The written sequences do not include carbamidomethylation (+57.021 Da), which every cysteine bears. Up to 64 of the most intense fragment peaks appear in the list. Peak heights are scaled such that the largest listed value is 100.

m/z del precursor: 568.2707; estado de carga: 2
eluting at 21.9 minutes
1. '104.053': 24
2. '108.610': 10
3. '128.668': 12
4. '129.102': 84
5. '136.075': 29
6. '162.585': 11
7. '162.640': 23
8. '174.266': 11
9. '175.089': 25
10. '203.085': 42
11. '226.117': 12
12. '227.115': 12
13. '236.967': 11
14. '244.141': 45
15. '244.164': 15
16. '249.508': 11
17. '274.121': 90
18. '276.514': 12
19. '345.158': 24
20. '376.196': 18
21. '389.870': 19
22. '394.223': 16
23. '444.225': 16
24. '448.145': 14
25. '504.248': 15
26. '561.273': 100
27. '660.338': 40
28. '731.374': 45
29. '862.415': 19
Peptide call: MAAMAVGGAGGSR (99%)
PTMs: none
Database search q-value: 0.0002
Protein: Protein arginine N-methyltransferase 5 (PRMT5, O14744)
Location: 1-13
Species: Homo sapiens
Neutral mass: 1134.527 Da
Labelled peaks: 104.053: imm M, 175.089: a_2, 203.085: b_2, 244.141: y_2-H2O, 274.121: b_3, 345.158: int(AAMA), 376.196: y_4, 504.248: y_6, 561.273: y_7, 660.338: y_8, 731.374: y_9, 862.415: y_10

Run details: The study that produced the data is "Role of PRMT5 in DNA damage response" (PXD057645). Material from Homo sapiens was analysed. Proteolytic enzyme: trypsin. How were the spectra acquired? On Orbitrap Exploris 240, using HCD.